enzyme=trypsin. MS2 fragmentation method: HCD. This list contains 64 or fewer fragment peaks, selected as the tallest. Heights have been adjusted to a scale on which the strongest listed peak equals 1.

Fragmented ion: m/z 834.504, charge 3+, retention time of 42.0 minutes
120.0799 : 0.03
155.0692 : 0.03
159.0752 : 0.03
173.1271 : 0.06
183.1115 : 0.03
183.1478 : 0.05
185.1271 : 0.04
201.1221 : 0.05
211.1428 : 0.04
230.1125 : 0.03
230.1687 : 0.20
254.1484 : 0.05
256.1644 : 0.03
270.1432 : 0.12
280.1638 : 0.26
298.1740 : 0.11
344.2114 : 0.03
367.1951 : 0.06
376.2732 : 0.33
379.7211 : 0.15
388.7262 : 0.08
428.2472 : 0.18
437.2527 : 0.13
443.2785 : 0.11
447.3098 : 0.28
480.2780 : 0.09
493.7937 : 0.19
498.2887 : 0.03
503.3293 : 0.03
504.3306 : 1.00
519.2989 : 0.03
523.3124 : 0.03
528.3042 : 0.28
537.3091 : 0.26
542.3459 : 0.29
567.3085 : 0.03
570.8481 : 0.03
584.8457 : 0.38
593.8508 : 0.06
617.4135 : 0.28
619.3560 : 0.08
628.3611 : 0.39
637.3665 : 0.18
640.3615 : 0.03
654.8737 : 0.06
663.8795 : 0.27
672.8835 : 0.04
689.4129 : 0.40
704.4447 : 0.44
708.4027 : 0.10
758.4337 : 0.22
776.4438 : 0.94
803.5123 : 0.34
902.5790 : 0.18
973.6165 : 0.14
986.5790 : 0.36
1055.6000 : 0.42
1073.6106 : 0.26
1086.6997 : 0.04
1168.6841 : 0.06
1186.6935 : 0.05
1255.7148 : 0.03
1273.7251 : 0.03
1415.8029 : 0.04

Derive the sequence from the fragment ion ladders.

Neutral mass 2500.490 Da (precursor m/z 834.504, 3+).

y ladder from the C-terminus, baseline water + proton = 19.018:
y1 376.2732: +357.2554 = K(+229.16)
y2 447.3098: +71.0366 = A
y3 504.3306: +57.0208 = G
y4 617.4135: +113.0829 = L/I
y5 704.4447: +87.0312 = S
y6 803.5123: +99.0676 = V
y7 902.5790: +99.0667 = V
y8 973.6165: +71.0375 = A
y9 1086.6997: +113.0832 = L/I
MH+ minus the last y ion: 1414.80 = a gap, left open

b ions: N-terminus first, starting mass one proton (1.007):
b1 344.2114: +343.2041 = N with the terminal +229.16
b2 443.2785: +99.0671 = V
b3 542.3459: +99.0674 = V
b4 689.4129: +147.0670 = F
b5 776.4438: +87.0309 = S
b7 986.5790: +210.1352 = a gap, perhaps L/I + P
b8 1073.6106: +87.0316 = S
b9 1186.6935: +113.0829 = L/I
b10 1273.7251: +87.0316 = S
b12 1415.8029: +142.0778 = a mass that would fit A + A

So far the sequence reads [+229.1629]-NVVFS[gap 210.1352]SLS[gap 142.0778]LAVVSLGAK[+229.1629], with masses in place of the unread parts. Read L as L or I.

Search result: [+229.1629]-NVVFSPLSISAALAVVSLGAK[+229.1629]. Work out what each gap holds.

PL accounts for the 210.1352 gap (calc. 210.137).
AA accounts for the 142.0778 gap (calc. 142.074).
Whole peptide: calculated 2500.503 Da, measured 2500.490.

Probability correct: 99%
Annotated peaks:
504.3306 y3
776.4438 b5
704.4447 y5
1055.6000 b8-H2O
689.4129 b4
986.5790 b7
803.5123 y6
376.2732 y1
542.3459 b3
617.4135 y4
447.3098 y2
1073.6106 b8
280.1638 int(SPL-H2O)
758.4337 b5-H2O
230.1687 tag ion
902.5790 y7
973.6165 y8
298.1740 int(SPL)
443.2785 b2
1168.6841 b9-H2O
173.1271 int(LS-CO)
1186.6935 b9
183.1478 int(PL-CO)
201.1221 int(LS)
1415.8029 b12
1086.6997 y9
211.1428 int(PL)
185.1271 int(AL)
256.1644 int(AAL)
120.0799 immonium F
230.1125 int(SAA)
159.0752 int(SA)
344.2114 b1
183.1115 int(LS-H2O)
498.2887 int(PLSIS)
1273.7251 b10
1255.7148 b10-H2O